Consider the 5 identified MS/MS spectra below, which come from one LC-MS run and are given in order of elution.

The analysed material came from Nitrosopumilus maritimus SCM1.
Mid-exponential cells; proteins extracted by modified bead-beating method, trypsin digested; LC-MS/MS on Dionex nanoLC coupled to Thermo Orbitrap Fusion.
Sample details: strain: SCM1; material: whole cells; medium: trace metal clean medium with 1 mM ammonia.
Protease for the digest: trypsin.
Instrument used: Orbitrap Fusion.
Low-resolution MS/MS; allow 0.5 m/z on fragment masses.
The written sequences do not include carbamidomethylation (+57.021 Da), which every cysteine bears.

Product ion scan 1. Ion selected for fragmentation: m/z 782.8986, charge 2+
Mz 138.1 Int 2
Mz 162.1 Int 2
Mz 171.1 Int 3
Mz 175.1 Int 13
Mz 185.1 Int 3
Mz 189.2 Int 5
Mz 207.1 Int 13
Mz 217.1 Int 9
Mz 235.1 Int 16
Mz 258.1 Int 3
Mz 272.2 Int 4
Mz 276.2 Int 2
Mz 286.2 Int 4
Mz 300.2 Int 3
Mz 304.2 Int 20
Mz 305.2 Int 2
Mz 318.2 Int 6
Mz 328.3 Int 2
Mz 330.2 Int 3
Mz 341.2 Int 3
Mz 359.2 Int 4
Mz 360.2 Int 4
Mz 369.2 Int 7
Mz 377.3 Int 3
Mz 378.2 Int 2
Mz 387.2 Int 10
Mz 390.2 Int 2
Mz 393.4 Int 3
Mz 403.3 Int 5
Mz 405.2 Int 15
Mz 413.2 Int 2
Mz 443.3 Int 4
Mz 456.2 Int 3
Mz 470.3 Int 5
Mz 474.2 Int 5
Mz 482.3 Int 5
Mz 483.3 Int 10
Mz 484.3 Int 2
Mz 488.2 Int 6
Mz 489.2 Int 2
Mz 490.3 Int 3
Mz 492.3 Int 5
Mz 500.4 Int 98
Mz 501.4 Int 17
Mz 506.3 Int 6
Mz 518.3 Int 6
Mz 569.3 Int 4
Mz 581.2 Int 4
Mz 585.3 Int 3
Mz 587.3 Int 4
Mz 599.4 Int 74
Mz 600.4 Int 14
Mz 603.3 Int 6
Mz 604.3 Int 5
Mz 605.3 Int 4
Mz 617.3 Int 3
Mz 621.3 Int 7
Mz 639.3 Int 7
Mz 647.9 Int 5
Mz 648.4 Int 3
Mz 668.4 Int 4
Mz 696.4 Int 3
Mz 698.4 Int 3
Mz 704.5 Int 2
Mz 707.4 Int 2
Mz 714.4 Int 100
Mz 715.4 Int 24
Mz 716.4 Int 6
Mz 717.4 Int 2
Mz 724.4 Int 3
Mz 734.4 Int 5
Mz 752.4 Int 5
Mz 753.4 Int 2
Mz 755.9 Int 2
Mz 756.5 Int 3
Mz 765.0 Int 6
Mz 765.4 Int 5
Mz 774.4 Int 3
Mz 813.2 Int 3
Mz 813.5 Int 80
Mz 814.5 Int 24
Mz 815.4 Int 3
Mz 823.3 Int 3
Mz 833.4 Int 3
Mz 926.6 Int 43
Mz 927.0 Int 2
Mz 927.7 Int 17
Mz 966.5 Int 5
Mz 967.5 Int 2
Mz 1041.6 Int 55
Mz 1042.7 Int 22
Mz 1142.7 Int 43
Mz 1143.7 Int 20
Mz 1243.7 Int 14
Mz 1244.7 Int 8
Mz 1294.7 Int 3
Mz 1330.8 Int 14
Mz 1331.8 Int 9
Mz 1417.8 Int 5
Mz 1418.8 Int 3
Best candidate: FSSTTDLVDVPVER
Match confidence: almost certain
Modifications: none
Calculated monoisotopic mass: 1563.7781 Da
Observed mass: 1563.783 Da
Marked peaks: 714.4: y(6), 500.4: y(4), 813.5: y(7), 599.4: y(5), 1041.6: y(9), 926.6: y(8), 1142.7: y(10), 715.4: y(6) 13C, 814.5: y(7) 13C, 1042.7: y(9) 13C, 1143.7: y(10) 13C, 304.2: b(3)-18 or y(2), 501.4: y(4) 13C, 235.1: b(2), 405.2: b(4)-18, 1243.7: y(11), 1330.8: y(12), 600.4: y(5) 13C, 175.1: y(1), 207.1: a(2), 483.3: y(4)-17, 217.1: b(2)-18, 1331.8: y(12) 13C, 1244.7: y(11) 13C, 639.3: b(6), 621.3: b(6)-18, 506.3: b(5)-18, 734.4: b(7)-18, 1417.8: y(13), 752.4: b(7), 482.3: y(4)-18, 966.5: b(9), 403.3: y(3), 286.2: y(2)-18, 1418.8: y(13) 13C, 724.4: a(7), 696.4: y(6)-18, 833.4: b(8)-18, 484.3: y(4)-17 13C, 753.4: b(7) 13C, 967.5: b(9) 13C

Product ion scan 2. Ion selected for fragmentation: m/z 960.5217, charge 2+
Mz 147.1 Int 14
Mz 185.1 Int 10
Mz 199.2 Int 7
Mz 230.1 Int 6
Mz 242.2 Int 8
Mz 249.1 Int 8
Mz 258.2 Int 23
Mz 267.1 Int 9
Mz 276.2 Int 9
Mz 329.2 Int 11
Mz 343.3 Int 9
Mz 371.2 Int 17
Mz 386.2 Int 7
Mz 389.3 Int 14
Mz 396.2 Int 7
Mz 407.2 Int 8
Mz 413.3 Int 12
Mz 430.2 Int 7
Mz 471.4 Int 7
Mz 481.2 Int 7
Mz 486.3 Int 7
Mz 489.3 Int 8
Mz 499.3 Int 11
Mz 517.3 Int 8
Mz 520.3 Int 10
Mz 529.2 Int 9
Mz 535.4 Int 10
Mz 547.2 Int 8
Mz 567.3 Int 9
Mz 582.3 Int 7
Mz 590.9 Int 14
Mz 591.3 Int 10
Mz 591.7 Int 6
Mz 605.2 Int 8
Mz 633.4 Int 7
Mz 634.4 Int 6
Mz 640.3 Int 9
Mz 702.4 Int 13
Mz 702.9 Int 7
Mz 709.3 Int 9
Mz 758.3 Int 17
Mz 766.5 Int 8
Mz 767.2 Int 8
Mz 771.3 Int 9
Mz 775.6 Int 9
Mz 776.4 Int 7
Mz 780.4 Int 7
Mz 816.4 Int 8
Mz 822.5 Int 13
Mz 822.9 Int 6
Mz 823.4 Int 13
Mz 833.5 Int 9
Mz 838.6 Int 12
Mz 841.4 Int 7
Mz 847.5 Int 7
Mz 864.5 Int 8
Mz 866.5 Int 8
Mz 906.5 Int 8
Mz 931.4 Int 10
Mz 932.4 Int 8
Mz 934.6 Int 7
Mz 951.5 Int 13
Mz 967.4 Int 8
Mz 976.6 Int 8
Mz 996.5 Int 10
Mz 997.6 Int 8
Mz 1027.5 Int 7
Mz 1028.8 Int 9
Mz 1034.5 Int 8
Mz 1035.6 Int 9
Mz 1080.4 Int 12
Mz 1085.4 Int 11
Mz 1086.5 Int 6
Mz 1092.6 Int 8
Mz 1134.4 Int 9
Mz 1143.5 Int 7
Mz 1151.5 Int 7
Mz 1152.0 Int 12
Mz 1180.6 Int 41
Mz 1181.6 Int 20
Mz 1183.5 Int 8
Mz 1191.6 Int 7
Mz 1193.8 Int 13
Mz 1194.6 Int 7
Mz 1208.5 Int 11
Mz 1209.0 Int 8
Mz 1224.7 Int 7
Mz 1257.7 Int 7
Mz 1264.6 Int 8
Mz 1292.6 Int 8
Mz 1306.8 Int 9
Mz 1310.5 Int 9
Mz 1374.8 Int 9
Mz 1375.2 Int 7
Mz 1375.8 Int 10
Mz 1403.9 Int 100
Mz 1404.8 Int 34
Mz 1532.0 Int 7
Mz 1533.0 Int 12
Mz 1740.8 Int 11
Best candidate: TSSIQPILLEGKDDYIK
Match confidence: almost certain
Modifications: none
Calculated monoisotopic mass: 1919.0252 Da
Observed mass: 1919.029 Da
Marked peaks: 1403.9: y(12), 1404.8: y(12) 13C, 258.2: b(3)-18, 371.2: b(4)-18, 147.1: y(1), 389.3: b(4), 823.4: b(8)-17 or y(14)(2+), 951.5: precursor-18(2+), 1193.8: y(10), 702.4: y(12)(2+), 822.5: b(8)-18, 1080.4: y(9), 838.6: y(7), 499.3: b(5)-18, 520.3: y(4)-18, 709.3: b(7)-18, 276.2: b(3), 1306.8: y(11), 242.2: y(2)-18, 517.3: b(5), 967.4: y(8), 866.5: y(15)(2+), 489.3: a(5), 766.5: y(13)(2+), 1194.6: y(10) 13C, 1532.0: y(13)

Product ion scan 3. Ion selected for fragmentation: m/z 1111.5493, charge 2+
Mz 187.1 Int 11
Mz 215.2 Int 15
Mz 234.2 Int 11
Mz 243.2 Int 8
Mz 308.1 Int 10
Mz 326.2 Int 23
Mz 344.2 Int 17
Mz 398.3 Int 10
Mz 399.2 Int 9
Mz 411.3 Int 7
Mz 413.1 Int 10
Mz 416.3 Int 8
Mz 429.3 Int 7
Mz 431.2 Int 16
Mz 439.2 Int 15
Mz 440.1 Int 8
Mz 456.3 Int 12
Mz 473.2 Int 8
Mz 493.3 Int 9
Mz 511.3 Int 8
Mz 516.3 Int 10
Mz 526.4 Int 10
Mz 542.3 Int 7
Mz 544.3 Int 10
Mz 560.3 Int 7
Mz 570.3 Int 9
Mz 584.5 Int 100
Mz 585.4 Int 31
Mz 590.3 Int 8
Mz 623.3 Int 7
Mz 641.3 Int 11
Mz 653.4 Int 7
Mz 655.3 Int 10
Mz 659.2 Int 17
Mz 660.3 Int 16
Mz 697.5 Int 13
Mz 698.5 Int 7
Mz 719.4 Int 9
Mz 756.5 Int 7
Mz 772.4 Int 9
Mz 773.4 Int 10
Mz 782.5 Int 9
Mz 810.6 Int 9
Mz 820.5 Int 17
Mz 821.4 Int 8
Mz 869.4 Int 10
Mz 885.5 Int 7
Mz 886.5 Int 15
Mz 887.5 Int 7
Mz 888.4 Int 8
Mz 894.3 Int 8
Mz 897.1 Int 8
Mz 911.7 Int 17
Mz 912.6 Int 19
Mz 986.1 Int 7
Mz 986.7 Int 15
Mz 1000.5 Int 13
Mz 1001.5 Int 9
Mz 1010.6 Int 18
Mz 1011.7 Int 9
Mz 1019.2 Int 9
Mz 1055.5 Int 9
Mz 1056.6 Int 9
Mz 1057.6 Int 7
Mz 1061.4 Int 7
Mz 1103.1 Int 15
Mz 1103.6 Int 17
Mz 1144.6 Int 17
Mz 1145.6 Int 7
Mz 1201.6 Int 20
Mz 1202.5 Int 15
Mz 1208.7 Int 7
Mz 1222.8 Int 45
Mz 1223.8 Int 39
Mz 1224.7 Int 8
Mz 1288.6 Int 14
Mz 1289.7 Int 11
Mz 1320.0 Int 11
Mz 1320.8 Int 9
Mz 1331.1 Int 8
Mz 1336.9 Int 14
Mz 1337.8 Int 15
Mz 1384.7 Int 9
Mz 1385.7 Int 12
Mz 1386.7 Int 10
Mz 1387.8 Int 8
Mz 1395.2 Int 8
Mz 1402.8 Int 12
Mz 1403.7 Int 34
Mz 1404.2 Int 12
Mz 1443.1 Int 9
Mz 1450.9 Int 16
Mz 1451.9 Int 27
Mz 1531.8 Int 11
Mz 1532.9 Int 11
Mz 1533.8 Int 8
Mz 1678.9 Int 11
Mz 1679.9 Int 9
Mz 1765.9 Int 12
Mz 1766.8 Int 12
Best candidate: EITISFENSGPNITEENISK
Match confidence: almost certain
Modifications: none
Calculated monoisotopic mass: 2221.0750 Da
Observed mass: 2221.084 Da
Marked peaks: 326.2: b(3)-18, 1201.6: y(11), 820.5: y(7) or b(7), 344.2: b(3), 1144.6: y(10), 1202.5: y(11) 13C, 215.2: a(2), 1288.6: y(12), 1402.8: y(13) or b(13), 1765.9: y(16), 1766.8: y(16) 13C, 1385.7: b(13)-17 or y(13)-17, 1532.9: y(14) 13C, 1678.9: y(15), 1531.8: y(14), 234.2: y(2), 526.4: b(5)-18, 516.3: a(5), 544.3: b(5), 719.4: y(6), 1384.7: b(13)-18 or y(13)-18, 1679.9: y(15) 13C, 590.3: y(5), 243.2: b(2), 1145.6: y(10) 13C, 429.3: a(4), 1061.4: b(10)-17

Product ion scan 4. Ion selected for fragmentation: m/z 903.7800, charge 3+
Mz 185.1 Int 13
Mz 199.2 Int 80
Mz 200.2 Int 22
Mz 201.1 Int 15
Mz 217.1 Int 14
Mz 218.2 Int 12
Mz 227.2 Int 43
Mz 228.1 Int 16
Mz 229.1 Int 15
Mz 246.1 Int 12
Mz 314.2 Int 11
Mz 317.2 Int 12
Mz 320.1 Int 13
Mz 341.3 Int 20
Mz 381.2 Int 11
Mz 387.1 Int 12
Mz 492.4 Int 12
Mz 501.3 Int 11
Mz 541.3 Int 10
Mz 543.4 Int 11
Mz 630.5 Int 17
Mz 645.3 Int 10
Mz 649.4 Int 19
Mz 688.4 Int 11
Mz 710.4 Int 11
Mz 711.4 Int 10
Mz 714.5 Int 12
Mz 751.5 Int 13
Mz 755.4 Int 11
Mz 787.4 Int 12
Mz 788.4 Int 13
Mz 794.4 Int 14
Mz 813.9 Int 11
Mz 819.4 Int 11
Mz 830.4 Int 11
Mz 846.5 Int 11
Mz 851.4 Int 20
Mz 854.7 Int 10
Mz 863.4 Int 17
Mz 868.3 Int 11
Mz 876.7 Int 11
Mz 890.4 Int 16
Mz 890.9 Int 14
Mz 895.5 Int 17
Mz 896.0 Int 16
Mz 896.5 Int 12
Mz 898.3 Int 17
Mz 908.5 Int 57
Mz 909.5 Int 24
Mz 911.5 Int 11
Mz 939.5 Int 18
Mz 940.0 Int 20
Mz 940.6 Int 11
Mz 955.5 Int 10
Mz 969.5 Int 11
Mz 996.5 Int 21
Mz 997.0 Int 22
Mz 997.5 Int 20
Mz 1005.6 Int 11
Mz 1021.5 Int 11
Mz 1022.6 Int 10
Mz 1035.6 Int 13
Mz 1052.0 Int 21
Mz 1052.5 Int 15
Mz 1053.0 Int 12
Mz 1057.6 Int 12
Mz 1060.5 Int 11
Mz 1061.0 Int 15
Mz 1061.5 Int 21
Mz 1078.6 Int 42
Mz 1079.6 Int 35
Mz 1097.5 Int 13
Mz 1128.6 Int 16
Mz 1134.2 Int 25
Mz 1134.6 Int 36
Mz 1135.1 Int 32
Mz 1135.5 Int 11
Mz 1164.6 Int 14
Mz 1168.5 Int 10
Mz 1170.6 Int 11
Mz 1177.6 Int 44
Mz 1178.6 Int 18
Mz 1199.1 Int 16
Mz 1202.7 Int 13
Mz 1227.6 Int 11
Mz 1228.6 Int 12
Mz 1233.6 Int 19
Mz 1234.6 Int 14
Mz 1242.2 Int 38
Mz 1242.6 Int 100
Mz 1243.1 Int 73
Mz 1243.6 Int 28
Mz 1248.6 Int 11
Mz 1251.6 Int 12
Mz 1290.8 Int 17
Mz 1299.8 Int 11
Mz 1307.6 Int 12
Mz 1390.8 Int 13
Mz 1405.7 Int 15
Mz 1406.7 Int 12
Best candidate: IISEFQNSDFTHIVGIGGGSSMDVAK
Match confidence: almost certain
Modifications: none
Calculated monoisotopic mass: 2708.3116 Da
Observed mass: 2708.318 Da
Marked peaks: 199.2: a(2), 908.5: y(10), 1177.6: y(13), 227.2: b(2), 1078.6: y(12), 1242.2: y(24)(2+), 1079.6: y(12) 13C, 1134.2: y(22)(2+), 909.5: y(10) 13C, 996.5: y(20)(2+), 1061.5: y(12)-17, 851.4: y(9), 939.5: y(19)(2+), 1178.6: y(13) 13C, 1290.8: y(14), 890.4: y(10)-18, 896.0: y(18)(2+), 1164.6: b(10)-17, 794.4: y(8), 218.2: y(2), 714.5: y(15)(2+), 317.2: y(3), 314.2: b(3), 1021.5: y(11), 710.4: b(12)(2+), 1060.5: y(21)(2+) or y(12)-18

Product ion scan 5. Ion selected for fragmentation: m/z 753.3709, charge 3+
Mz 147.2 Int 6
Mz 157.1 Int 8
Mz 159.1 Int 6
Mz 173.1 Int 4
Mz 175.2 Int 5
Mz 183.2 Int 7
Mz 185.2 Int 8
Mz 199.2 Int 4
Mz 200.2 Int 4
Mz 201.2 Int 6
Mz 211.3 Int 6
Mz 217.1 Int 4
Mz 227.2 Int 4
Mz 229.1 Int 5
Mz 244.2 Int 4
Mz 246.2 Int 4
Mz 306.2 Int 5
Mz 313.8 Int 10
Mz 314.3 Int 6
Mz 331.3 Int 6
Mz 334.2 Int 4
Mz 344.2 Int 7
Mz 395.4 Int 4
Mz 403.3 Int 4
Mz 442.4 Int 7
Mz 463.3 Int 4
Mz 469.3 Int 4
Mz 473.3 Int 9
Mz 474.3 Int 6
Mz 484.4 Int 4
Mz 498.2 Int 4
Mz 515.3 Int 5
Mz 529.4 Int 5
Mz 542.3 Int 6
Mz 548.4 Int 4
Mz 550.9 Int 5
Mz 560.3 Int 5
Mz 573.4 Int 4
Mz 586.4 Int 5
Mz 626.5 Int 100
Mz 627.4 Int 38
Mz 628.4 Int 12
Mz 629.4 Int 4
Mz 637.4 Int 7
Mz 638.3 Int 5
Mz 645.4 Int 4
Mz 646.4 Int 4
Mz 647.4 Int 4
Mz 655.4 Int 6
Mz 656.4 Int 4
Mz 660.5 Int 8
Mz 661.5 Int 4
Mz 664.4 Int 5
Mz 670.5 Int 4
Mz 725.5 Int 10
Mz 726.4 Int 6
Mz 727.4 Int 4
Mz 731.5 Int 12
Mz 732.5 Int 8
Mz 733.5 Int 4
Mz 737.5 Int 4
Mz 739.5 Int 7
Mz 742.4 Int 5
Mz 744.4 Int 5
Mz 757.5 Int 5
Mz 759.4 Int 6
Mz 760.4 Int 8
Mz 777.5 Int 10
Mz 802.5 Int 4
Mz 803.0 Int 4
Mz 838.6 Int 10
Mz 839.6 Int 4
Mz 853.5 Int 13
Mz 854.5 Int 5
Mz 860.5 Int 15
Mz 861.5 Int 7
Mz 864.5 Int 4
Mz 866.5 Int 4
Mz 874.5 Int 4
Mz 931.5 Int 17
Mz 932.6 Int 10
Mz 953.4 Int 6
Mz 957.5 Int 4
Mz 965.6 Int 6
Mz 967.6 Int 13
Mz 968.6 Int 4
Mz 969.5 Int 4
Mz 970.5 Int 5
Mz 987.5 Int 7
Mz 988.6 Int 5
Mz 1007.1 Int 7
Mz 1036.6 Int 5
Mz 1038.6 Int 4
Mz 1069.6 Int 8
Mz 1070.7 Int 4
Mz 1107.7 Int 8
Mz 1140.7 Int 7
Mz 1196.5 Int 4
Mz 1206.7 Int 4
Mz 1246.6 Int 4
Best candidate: FSYASVPMDESLAEASVDLVK
Match confidence: highly likely
Modifications: none
Calculated monoisotopic mass: 2257.0824 Da
Observed mass: 2257.091 Da
Marked peaks: 931.5: y(9), 860.5: y(8), 731.5: y(7), 932.6: y(9) 13C, 660.5: y(6), 637.4: b(6)-18, 861.5: y(8) 13C, 147.2: y(1), 802.5: y(15)(2+), 469.3: b(4), 661.5: y(6) 13C, 246.2: y(2), 573.4: y(5)